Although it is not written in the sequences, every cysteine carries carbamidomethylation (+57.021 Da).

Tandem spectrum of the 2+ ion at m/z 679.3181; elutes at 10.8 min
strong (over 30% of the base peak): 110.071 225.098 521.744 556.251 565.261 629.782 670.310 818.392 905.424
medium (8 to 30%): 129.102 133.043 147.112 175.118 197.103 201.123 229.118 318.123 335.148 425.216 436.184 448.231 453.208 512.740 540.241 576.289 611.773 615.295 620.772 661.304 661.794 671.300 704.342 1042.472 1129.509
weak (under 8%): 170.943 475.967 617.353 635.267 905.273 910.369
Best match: VESHSNQQLCR (0.99)
Modifications: only the fixed ones | Theoretical neutral mass: 1356.6204 Da | Intensity explained: 81% | Protein match: PCI domain-containing protein (AXG93_4170s1120, A0A176VMY3) | Location: 651-661 | Taxon: Marchantia polymorpha | Stretches of unproven order: none
Peak annotations: 905.42 = y7, 565.26 = y9(2+), 521.74 = y8(2+), 670.31 = precursor-H2O(2+), 818.39 = y6, 110.07 = Imm-H, 225.10 = internal SH, 629.78 = y10(2+), 556.25 = y9-H2O(2+), 425.22 = a4, 229.12 = b2, 1129.51 = y9, 201.12 = a2, 175.12 = y1, 335.15 = y2, 620.77 = y10-H2O(2+), 576.29 = y4, 1042.47 = y8, 704.34 = y5, 197.10 = internal SH-CO, 448.23 = y3, 512.74 = y8-H2O(2+), 540.24 = b5, 133.04 = Imm-C(cam), 318.12 = y2-NH3, 453.21 = b4

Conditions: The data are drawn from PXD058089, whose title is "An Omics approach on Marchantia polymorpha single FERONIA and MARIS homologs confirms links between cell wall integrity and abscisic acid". Source species: Marchantia polymorpha. The sample: run type: fraction series; material: thallus with rhizoids; pooled conditions: Tak-1, Tak-2, Mpfer-1, Mpmri-1; extract: strong cation exchange fractionation; fraction: SCX fraction 7. Digestion protease: trypsin. Which instrument and fragmentation? Q Exactive Plus and HCD.